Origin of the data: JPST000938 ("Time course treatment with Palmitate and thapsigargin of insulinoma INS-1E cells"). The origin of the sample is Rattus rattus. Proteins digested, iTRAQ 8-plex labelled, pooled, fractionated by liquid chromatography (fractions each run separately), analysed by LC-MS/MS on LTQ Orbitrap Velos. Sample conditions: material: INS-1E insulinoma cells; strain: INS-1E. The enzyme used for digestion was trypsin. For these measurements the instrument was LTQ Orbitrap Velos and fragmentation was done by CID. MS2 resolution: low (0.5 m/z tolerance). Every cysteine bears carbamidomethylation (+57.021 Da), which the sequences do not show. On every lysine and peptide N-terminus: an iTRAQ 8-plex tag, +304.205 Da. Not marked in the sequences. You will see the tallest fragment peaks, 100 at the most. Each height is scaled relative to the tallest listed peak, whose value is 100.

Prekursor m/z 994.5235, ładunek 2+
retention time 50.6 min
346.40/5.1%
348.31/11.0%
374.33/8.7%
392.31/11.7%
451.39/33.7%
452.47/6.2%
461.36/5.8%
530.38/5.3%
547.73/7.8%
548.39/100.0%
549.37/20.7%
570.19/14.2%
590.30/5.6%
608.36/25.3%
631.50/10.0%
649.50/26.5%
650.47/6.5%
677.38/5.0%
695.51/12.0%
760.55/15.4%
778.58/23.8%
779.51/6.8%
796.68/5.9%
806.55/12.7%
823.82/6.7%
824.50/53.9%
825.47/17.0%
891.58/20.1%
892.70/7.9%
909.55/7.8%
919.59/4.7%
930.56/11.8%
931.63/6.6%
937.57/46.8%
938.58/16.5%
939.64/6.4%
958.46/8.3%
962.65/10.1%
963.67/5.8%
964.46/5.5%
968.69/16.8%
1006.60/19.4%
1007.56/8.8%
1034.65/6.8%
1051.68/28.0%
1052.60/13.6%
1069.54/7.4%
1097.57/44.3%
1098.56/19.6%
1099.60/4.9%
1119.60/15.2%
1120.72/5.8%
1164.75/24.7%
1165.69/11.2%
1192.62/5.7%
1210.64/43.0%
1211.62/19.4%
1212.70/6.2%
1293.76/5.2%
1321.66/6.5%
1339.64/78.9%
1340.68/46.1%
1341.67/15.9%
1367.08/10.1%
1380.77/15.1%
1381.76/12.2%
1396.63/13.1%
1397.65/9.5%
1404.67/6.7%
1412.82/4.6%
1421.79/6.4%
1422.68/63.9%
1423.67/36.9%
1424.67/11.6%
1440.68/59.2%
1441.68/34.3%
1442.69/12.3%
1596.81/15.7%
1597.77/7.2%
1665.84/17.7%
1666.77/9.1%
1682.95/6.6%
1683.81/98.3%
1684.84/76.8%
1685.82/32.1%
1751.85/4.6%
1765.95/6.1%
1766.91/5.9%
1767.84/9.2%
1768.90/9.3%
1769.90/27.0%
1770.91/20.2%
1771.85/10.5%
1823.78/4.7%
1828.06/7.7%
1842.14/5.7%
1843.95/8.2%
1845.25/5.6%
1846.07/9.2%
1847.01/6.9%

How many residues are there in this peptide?
Number of residues: 12.

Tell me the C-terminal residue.
Lysine, K.

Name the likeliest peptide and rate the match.
SSESELCIETPK
Conf.: confident

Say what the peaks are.
- b(1), 392.31
- y(1) or a(2), 451.39
- b(2)-H2O, 461.36
- y(2)-H2O, 530.38
- y(2), 548.39
- y(2) iso1, 549.37
- b(3)-H2O, 590.30
- b(3), 608.36
- y(3)-H2O, 631.50
- y(3), 649.50
- y(3) iso1, 650.47
- b(4)-H2O, 677.38
- b(4), 695.51
- y(4)-H2O, 760.55
- y(4), 778.58
- y(4) iso1, 779.51
- b(5)-H2O, 806.55
- b(5), 824.50
- b(5) iso1, 825.47
- y(5), 891.58
- y(5) iso1, 892.70
- a(6), 909.55
- b(6)-H2O, 919.59
- b(6), 937.57
- b(6) iso1, 938.58
- y(6)-NH3, 1034.65
- y(6), 1051.68
- y(6) iso1, 1052.60
- a(7), 1069.54
- b(7), 1097.57
- b(7) iso1, 1098.56
- y(7), 1164.75
- y(7) iso1, 1165.69
- b(8)-H2O, 1192.62
- b(8), 1210.64
- b(8) iso1, 1211.62
- y(8), 1293.76
- b(9)-H2O, 1321.66
- b(9), 1339.64
- b(9) iso1, 1340.68
- y(9), 1380.77
- y(9) iso1, 1381.76
- a(10), 1412.82
- b(10)-H2O, 1422.68
- b(10)-H2O iso1, 1423.67
- b(10), 1440.68
- b(10) iso1, 1441.68
- y(11), 1596.81
- y(11) iso1, 1597.77